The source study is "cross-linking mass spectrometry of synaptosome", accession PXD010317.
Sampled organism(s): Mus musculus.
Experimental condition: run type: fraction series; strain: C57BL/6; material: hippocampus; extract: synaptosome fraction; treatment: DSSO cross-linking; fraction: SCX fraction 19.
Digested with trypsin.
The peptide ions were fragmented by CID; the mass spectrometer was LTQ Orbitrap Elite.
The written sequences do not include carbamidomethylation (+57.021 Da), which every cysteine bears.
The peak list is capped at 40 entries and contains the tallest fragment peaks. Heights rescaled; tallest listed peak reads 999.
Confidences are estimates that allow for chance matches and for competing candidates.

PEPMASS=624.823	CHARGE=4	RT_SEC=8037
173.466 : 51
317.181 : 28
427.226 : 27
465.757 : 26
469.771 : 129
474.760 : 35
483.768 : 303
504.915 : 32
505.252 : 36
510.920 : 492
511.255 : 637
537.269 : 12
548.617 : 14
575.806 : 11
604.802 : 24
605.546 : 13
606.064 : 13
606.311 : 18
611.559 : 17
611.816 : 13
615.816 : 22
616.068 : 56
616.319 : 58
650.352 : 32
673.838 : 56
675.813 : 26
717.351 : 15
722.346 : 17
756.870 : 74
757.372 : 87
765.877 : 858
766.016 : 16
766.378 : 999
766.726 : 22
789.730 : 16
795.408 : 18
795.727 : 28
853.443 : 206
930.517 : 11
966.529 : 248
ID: ISTKFEFIPSPGNHFIWYQGK (uncertain, 60%); else anything else (uncertain, 40%)
Neutral mass: 2495.263 Da
Fragment ions: 673.84: y11^2, 717.35: y12^2, 765.88: y13^2, 510.92: y13^3, 548.62: y14^3, 853.44: b7, 427.23: b7^2, 966.53: b8, 483.77: b8^2, 575.81: b10^2, 756.87: y13-H2O^2, 474.76: b8-H2O^2, 317.18: internal-STK, 537.27: internal-FEFI, 511.26: y13^3 13C, 757.37: y13-H2O^2 13C, 766.38: y13^2 13C